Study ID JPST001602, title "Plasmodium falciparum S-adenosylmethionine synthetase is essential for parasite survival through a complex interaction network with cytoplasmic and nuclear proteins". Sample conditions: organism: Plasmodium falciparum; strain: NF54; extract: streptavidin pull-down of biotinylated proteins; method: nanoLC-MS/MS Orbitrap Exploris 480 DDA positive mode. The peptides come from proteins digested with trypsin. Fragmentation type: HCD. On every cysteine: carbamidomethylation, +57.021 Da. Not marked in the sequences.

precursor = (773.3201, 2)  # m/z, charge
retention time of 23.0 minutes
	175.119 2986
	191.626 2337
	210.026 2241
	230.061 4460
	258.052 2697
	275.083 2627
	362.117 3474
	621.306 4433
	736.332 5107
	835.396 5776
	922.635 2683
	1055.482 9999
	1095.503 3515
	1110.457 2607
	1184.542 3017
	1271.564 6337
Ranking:
#1 CNSEGYVDMESVR (prob. 0.99)
Formula: C61H96N18O25S2
Monoisotopic mass: 1544.6235 Da
Precursor error: +1.4 ppm
Intensity explained: 72%
Observed mass: 1544.626 Da
Peak labels: y1+ at 175.119, b2-NH3+ at 258.052, b2+ at 275.083, b3+ at 362.117, y5+ at 621.306, y6+ at 736.332, y7+ at 835.396, y9+ at 1055.482, y10+ at 1184.542, y11+ at 1271.564